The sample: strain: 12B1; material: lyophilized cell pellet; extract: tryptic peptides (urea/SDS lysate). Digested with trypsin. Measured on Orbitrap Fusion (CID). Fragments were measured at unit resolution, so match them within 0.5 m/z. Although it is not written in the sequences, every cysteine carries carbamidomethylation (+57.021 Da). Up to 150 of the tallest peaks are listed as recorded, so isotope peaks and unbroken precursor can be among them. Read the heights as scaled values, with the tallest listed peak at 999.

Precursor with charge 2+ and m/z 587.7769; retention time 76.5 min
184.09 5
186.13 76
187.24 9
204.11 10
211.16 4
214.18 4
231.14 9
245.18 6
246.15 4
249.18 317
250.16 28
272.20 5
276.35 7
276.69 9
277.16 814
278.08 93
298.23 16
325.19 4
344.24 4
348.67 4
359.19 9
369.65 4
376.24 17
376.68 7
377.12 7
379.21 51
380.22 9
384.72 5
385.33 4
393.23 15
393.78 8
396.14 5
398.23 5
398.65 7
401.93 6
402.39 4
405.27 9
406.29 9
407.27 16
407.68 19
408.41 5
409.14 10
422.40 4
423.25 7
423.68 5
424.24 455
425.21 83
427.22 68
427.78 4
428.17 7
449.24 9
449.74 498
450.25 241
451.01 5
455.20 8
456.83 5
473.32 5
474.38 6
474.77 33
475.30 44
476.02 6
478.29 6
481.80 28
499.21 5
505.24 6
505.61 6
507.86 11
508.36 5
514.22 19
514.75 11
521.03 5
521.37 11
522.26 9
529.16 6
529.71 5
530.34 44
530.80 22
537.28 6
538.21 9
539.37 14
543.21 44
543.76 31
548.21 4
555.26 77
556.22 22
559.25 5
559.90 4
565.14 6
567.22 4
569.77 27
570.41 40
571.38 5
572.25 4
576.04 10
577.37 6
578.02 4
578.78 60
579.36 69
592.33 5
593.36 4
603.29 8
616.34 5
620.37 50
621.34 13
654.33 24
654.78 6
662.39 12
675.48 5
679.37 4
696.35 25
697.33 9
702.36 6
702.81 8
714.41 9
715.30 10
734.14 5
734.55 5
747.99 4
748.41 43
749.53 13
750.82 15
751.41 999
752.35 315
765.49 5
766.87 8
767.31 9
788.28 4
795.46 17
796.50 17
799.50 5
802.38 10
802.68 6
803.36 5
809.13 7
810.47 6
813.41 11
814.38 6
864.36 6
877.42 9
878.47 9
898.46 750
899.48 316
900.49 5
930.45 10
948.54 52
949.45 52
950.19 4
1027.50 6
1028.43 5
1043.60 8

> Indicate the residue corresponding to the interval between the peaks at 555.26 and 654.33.
For a gap of 99.07, the match is valine (V), with residue mass 99.07.

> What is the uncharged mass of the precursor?
Evaluating 2 × (m/z − 1.00728) gives 1173.539 Da.

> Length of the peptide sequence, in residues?
The peptide has 10 residues.

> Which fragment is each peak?
427.22 y4, 555.26 y5, 654.33 y6, 751.41 y7, 898.46 y8, 449.74 y8++, 277.16 b2, 424.24 b3, 620.37 b5, 748.41 b6, 249.18 a2, 578.78 precursor-H2O++, 425.21 b3 13C, 556.22 y5 13C, 621.34 b5 13C, 749.53 b6 13C, 752.35 y7 13C, 899.48 y8 13C

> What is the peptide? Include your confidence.
FEFPVQEHAA
ID confidence: almost certain

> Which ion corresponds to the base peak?
The ion at m/z 751.41 is y7, corresponding to the last 7 residues (PVQEHAA), charge 1+.